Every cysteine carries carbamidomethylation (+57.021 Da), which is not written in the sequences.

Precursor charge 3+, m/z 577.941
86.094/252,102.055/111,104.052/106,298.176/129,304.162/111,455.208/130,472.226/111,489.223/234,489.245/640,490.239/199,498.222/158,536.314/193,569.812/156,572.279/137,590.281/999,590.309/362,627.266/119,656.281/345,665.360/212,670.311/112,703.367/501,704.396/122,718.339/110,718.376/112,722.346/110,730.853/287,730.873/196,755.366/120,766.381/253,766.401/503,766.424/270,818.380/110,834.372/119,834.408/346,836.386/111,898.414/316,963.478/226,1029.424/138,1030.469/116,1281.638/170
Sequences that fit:
* TAVDGPDLEMLTGQER (prob. 0.90)
PTMs: none
Elemental formula: C71H118N20O28S
Monoisotopic mass: 1730.8145 Da
Matched intensity: 44%
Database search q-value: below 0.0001
Precursor neutral mass: 1730.801 Da
Residues the ladder does not order: T1-D7, L8-E9, G13-Q14, E15-R16
Peak assignments: 304.162 is y2, 489.245 is y4, 590.281 is y5, 703.367 is y6, 834.408 is y7, 656.281 is b7, 898.414 is b9, 572.279 is parent-NH3+++, 455.208 is PDLE internal, 86.094 is Imm-L/I, 102.055 is Imm-E, 104.052 is Imm-M

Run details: The biological source of the sample is Homo sapiens. The sample: strain: 201B7 induced pluripotent stem cell line (passage 32); material: cell lysate tryptic digest. Digestion was done with trypsin. Spectra were acquired on TripleTOF 5600.